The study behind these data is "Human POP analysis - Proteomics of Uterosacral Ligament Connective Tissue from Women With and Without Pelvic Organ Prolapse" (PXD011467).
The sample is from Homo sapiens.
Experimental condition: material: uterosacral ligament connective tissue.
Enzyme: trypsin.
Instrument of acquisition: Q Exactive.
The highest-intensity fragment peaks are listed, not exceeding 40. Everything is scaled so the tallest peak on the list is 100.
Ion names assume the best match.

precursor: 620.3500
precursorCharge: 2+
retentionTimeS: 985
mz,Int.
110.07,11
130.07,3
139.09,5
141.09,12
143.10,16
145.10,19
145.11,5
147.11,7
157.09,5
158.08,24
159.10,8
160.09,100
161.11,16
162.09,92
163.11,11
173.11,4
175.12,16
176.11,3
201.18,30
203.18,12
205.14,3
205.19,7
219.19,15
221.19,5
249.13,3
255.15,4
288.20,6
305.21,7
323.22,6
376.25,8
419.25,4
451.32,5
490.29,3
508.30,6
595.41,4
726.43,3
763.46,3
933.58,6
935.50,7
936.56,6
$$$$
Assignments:
175.12 y1 +R
508.30 y4 +HPV
419.25 b1 +[iTRAQ8plex]-N
490.29 b2 +A
110.07 H immonium
Rank 1: [iTRAQ8plex]-NAIEHPVR (0.90)
Share of listed intensity explained: 8%; Bond coverage: 4 of 7; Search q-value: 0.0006; Protein: Transmembrane 9 superfamily member 2 (TM9SF2, Q99805); Protein positions: 496-503; Neutral mass: 1238.685 Da; Order taken from the database: I3-E4, H5-V7